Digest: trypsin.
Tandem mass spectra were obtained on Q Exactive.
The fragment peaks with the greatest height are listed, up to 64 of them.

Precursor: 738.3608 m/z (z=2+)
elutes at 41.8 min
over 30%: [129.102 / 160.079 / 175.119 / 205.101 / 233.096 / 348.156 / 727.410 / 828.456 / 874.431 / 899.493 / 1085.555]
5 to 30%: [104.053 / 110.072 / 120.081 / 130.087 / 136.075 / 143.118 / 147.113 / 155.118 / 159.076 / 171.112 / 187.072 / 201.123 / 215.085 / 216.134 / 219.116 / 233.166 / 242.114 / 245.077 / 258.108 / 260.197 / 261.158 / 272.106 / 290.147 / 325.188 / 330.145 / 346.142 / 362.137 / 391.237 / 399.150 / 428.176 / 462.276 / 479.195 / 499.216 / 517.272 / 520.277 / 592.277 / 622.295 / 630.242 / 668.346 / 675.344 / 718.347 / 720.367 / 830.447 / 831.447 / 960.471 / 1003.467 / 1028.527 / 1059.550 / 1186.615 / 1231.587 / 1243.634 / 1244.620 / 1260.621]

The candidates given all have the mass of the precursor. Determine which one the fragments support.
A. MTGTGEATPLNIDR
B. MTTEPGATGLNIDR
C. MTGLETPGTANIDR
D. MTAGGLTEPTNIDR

A, which is MTGTGEATPLNIDR. Looking at matched b and y ions, we get 11 for A, 5 for B, 6 for C and 5 for D.

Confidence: very strong
Annotation: immonium M (104.053); internal-TG (159.076); y1 (175.119); internal-GE (187.072); a2 (205.101); b2-H2O (215.085); b2 (233.096); internal-GEA (258.108); b3-H2O (272.106); y2 (290.147); internal-PLN (325.188); y4 (517.272); y6 (727.410); y7 (828.456); y8 (899.493); y9 (1028.527); y10 (1085.555); y11 (1186.615); y12 (1243.634)